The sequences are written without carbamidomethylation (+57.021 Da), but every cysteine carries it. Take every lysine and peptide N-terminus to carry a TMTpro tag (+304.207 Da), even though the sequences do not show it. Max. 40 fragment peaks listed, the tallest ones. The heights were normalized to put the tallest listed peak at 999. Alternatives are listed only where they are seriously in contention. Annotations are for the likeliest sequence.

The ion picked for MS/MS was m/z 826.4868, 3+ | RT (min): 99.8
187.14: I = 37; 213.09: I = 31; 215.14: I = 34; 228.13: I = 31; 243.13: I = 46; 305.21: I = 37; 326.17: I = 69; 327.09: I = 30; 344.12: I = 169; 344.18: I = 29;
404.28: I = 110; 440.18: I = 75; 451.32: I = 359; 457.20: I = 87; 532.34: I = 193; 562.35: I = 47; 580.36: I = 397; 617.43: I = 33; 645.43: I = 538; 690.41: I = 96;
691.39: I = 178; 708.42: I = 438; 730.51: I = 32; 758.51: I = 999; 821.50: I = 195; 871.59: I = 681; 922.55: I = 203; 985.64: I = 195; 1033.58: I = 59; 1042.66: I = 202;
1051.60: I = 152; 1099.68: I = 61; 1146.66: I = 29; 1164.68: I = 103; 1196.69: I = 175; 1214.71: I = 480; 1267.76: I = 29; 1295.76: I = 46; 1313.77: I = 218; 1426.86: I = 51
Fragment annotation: 187.14: int(TL-CO); 215.14: int(TL); 228.13: int(LN); 243.13: int(LE); 305.21: cleaved tag; 326.17: int(LET-H2O); 344.12: int(NGGD); 344.18: int(LET); 404.28: b1; 451.32: y1; 532.34: b2; 562.35: y2-H2O; 580.36: y2; 617.43: a3; 645.43: b3; 690.41: y3-H2O; 691.39: y3-NH3; 708.42: y3; 730.51: a4; 758.51: b4; 821.50: y4; 871.59: b5; 922.55: y5; 985.64: b6; 1033.58: y6-H2O; 1042.66: b7; 1051.60: y6; 1099.68: b8; 1146.66: y7-H2O; 1164.68: y7; 1196.69: b9-H2O; 1214.71: b9; 1295.76: b10-H2O; 1313.77: b10; 1426.86: b11
Interpretation: VQLLLNGGDVLETLQEK
Chance of being right: 99%
Alternatives: none close
Modifications: only the fixed ones
Elemental formula: C98[13C]14H191N23[15N]4O34
Precursor error: -0.5 ppm
Cleavages seen: 16 of 16
Organism: Rattus norvegicus
Precursor neutral mass: 2476.439 Da
Residues whose order the peaks leave open: none

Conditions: The material is from Rattus norvegicus. Recorded for this sample: material: hippocampus; time: aged (70 weeks old at start); tmt mix: ethanol gavage and water gavage rats; fraction: 10. Peptides were generated by digestion with trypsin. The peptides were measured on Q Exactive HF.